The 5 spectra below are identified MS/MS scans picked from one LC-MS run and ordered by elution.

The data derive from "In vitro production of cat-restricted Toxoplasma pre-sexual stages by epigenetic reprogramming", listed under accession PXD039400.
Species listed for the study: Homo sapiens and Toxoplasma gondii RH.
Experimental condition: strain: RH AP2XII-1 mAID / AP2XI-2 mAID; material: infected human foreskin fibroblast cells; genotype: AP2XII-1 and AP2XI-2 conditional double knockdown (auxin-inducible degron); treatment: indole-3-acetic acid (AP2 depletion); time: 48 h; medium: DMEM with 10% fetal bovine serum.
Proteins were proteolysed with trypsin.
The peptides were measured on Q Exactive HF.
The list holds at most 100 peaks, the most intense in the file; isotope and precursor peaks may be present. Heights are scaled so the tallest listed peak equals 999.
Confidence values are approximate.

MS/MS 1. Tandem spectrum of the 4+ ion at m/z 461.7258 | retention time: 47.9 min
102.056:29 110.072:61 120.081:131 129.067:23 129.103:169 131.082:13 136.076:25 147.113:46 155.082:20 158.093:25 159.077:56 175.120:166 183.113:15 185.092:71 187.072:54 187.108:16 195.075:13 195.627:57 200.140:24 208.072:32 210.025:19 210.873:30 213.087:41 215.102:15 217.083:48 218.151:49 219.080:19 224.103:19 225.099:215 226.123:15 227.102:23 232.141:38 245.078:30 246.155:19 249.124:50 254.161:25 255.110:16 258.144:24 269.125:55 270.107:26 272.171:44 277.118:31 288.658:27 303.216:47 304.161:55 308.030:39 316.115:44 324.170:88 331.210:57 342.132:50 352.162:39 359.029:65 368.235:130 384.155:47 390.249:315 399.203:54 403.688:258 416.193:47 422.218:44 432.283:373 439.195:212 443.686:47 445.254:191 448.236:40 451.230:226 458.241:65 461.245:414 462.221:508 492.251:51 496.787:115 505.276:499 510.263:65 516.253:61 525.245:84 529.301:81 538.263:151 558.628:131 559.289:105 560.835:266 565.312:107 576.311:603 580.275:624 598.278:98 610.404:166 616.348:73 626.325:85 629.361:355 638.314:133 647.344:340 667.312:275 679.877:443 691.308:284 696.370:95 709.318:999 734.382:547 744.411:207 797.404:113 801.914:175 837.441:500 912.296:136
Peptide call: SHVDVEKDAESAADSKR
Certainty: firm
Cleavages seen: 13 of 16
Peaks accounted for: 102.056 imm E, 110.072 imm H, 158.093 y1-17, 175.120 y1, 195.627 y3(2+), 225.099 b2, 288.658 y5(2+), 303.216 y2, 316.115 int. DAE, 324.170 b3, 352.162 int. HVD, 390.249 y3, 439.195 b4, 451.230 int. HVDV, 505.276 y4, 525.245 y10(2+), 538.263 b5, 559.289 y5-17, 576.311 y5, 647.344 y6, 667.312 b6, 734.382 y7

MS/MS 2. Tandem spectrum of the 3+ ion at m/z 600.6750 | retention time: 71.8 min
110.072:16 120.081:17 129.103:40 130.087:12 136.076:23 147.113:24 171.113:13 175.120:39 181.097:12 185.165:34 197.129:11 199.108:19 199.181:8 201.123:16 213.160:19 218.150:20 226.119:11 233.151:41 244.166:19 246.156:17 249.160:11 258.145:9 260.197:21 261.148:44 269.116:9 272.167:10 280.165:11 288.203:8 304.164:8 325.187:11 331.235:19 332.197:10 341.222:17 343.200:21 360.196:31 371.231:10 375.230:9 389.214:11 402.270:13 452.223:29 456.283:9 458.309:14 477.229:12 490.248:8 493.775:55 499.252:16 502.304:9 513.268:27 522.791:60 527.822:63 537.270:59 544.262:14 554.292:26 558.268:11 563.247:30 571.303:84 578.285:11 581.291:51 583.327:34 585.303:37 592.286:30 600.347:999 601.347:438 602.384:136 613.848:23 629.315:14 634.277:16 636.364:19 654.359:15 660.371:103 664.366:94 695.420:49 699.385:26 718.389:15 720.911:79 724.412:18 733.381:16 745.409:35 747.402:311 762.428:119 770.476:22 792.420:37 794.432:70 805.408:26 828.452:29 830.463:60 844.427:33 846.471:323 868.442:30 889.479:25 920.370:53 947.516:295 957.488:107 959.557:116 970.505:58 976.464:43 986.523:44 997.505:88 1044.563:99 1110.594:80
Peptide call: VIM[Oxidation]ITGDQRPTAVAIAK
Certainty: good
Cleavages seen: 10 of 16; Organism: Toxoplasma gondii
Peaks accounted for: 129.103 y1-18, 130.087 y1-17, 147.113 y1, 185.165 a2, 201.123 y2-17, 213.160 b2, 218.150 y2, 331.235 y3, 332.197 a3, 360.196 b3, 402.270 y4, 527.822 y10(2+), 613.848 y12(2+), 664.366 y13(2+), 720.911 y14(2+), 762.428 y15-64(2+), 770.476 y8, 794.432 y15(2+)

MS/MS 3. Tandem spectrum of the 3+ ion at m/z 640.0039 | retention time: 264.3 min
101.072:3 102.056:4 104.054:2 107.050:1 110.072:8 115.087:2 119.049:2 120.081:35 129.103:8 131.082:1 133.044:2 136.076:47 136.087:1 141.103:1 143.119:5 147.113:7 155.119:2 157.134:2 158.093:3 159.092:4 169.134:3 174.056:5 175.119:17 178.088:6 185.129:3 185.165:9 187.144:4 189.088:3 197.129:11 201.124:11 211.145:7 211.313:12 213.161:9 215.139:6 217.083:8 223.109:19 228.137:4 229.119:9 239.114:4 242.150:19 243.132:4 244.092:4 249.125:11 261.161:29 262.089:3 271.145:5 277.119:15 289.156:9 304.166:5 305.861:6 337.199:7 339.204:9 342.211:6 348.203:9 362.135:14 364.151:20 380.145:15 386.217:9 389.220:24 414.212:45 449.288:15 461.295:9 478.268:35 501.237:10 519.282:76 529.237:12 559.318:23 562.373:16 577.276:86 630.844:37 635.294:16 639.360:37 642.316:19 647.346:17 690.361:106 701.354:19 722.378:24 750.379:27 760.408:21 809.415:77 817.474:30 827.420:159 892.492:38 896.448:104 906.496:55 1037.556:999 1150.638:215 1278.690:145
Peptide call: YSEFIQLPIHIWSER
Certainty: firm
Cleavages seen: 9 of 14
Peaks accounted for: 101.072 imm Q, 102.056 imm E, 110.072 imm H, 120.081 imm F, 136.076 imm Y, 158.093 y1-17, 159.092 imm W, 175.119 y1, 189.088 int. SE-28, 211.145 int. LP, 217.083 int. SE, 223.109 a2, 242.150 int. IQ, 249.125 int. EF-28, 261.161 int. FI, 277.119 int. EF, 304.166 y2, 339.204 int. QLP, 348.203 int. PIH, 362.135 b3-18, 364.151 int. SEF, 380.145 b3, 389.220 int. FIQ, 414.212 y6(2+), 519.282 y8(2+), 577.276 y4, 630.844 y10-18(2+), 690.361 y5, 809.415 y6-18, 827.420 y6, 1037.556 y8, 1150.638 y9, 1278.690 y10
Probable second peptide in the scan: HVLVILTDMSSYAEALR, 3+, precursor 640.01. Ions: 449.288 b4, 559.318 y5, 562.373 b5, 896.448 y8

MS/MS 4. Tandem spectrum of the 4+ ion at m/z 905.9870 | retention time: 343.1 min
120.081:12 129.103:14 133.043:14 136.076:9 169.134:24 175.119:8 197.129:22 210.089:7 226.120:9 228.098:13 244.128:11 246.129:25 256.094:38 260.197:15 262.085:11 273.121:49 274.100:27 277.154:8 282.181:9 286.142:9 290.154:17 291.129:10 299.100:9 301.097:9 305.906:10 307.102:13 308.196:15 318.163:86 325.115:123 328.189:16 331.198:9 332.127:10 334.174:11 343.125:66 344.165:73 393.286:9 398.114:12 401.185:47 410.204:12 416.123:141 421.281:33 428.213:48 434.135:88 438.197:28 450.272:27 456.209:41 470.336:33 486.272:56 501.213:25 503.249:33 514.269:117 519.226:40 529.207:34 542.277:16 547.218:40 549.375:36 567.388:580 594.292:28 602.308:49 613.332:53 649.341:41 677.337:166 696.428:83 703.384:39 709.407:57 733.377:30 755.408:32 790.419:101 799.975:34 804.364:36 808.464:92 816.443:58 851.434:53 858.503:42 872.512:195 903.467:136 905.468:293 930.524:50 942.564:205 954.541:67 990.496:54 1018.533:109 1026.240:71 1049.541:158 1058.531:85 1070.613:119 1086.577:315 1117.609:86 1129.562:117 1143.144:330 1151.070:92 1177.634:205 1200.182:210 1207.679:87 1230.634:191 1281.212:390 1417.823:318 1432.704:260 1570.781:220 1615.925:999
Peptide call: DGTC[Carbamidomethyl]IPVM[Oxidation]GLYILDVVDKPTPLHQFVEPPLLK
Certainty: firm
Cleavages seen: 16 of 31; Organism: Toxoplasma gondii
Peaks accounted for: 120.081 imm F, 129.103 y1-18, 133.043 imm C(cam), 136.076 imm Y, 169.134 int. PV-28, 197.129 int. PV, 244.128 int. DK, 256.094 b3-18, 260.197 y2, 262.085 int. TC[Carbamidomethyl], 274.100 b3, 277.154 int. LY, 308.196 int. PPL, 328.189 int. LDV, 334.174 int. GLY, 344.165 int. PVM[Oxidation], 401.185 int. PVM[Oxidation]G, 416.123 b4-18, 421.281 int. PPLL, 434.135 b4, 470.336 y4, 514.269 int. PVM[Oxidation]GL, 519.226 a5, 529.207 b5-18, 547.218 b5, 567.388 y5, 677.337 int. PVM[Oxidation]GLY, 696.428 y6, 709.407 y12(2+), 808.464 y14(2+), 872.512 y15(2+), 942.564 y8, 1070.613 y9, 1143.144 y20(2+), 1151.070 b21(2+), 1207.679 y10, 1281.212 y22(2+), 1417.823 y12, 1615.925 y14

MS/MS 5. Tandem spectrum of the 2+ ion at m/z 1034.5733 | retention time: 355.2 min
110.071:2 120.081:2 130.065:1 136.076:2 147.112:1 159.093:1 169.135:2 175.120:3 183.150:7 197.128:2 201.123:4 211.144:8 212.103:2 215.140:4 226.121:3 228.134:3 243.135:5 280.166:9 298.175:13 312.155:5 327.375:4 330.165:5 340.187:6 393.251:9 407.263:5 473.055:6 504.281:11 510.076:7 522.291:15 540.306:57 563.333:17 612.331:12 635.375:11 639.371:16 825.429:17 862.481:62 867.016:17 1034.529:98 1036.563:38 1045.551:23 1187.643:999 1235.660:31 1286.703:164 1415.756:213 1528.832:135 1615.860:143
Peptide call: ELPLSLEVPVEGLEIFAGR
Certainty: good
Cleavages seen: 10 of 18
Peaks accounted for: 120.081 imm F, 169.135 int. VP-28, 175.120 y1, 183.150 int. LP-28, 197.128 int. VP, 201.123 int. LS, 211.144 int. LP, 215.140 a2, 243.135 b2, 280.166 int. PLS-18, 298.175 int. PLS, 312.155 int. SLE-18, 330.165 int. SLE, 340.187 b3, 522.291 b5-18, 540.306 b5, 563.333 y5, 635.375 b6-18, 639.371 int. PLSLEV, 862.481 y8, 1187.643 y11, 1286.703 y12, 1415.756 y13, 1528.832 y14, 1615.860 y15